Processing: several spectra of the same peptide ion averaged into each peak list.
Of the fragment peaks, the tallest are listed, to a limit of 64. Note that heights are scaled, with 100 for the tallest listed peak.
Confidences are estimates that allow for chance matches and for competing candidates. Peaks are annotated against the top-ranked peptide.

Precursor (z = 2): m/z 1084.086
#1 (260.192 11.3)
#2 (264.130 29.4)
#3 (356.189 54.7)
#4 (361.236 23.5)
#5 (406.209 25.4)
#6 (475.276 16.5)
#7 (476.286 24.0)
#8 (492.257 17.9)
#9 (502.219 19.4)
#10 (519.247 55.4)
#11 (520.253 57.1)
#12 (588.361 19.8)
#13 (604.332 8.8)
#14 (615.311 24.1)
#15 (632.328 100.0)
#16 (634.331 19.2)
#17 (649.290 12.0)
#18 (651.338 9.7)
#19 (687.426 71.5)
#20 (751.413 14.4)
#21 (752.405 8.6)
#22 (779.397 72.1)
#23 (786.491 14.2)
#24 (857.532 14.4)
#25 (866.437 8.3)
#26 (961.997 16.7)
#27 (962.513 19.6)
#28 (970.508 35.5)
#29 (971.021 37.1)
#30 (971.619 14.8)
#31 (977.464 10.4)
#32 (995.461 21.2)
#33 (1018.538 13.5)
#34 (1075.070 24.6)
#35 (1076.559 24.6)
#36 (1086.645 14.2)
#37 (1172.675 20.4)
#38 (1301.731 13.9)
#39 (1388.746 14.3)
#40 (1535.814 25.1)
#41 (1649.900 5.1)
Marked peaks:
260.192 y2
356.189 b3
361.236 y3
475.276 y4
502.219 b4-17
519.247 b4
588.361 y5
604.332 a5
615.311 b5-17
632.328 b5
687.426 y6
779.397 b6
786.491 y7
857.532 y8
866.437 b7
961.997 y17-17^2+
962.513 y17-17^2+ isotope
970.508 y17^2+
971.021 y17^2+ isotope
977.464 b8-18
995.461 b8
1018.538 y18-17^2+
1075.070 p-18^2+
1172.675 y11
1301.731 y12
1388.746 y13
1535.814 y14
Potential peptides:
  NIQYLFSESDLAVVLNTLK (99%)
Explained intensity: 73%; Stretches of unproven order: N1-I2, S9-L11, L18-K19

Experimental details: Source organism: Zea mays. Fragmented by CID.